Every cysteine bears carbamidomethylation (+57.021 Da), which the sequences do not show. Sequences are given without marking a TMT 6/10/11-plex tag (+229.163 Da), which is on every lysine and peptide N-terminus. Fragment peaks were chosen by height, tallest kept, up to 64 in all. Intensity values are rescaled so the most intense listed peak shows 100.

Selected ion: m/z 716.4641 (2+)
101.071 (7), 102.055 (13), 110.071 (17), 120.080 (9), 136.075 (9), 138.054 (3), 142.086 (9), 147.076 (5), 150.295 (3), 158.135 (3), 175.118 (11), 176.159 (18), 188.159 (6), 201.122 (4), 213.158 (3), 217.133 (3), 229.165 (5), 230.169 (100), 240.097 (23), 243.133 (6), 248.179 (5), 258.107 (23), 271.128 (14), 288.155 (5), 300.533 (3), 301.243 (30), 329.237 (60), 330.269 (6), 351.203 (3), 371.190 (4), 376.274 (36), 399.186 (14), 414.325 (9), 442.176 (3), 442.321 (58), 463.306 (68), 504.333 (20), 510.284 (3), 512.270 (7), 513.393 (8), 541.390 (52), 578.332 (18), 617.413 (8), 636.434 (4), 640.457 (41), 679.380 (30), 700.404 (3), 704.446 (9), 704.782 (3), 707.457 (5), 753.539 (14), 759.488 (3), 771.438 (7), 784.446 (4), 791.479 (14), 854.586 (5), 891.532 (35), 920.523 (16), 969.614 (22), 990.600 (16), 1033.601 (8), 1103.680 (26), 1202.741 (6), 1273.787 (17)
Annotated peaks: 376.274 -> y1 +K, 463.306 -> y2 +S, 578.332 -> y3 +D, 679.380 -> y4 +T, 891.532 -> y6 +VI, 990.600 -> y7 +V, 1103.680 -> y8 +L, 329.237 -> b1 +V, 442.321 -> b2 +L, 541.390 -> b3 +V, 640.457 -> b4 +V, 753.539 -> b5 +I, 854.586 -> b6 +T, 969.614 -> b7 +D, 301.243 -> a1, 414.325 -> a2, 513.393 -> a3, 707.457 -> p-18^2, 213.158 -> internal LV, 230.169 -> whole tag
Putative IDs:
1) VLVVITDSK (confidence 99%)
Formula: C60[13C]8H120N12[15N]2O18; Calculated mass: 1430.9114 Da; Precursor mass error: +1.6 ppm; Intensity explained: 63%; Bonds covered: 8 of 8; Source protein: VWFA domain-containing protein (NEMVEDRAFT_v1g207953, A7S7E3); Precursor neutral mass: 1430.914 Da; Residues the ladder does not order: none

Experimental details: Material from Nematostella vectensis was analysed. Recorded for this sample: material: decellularized mesoglea (extracellular matrix). Protein cleavage by trypsin. Spectra from Q Exactive.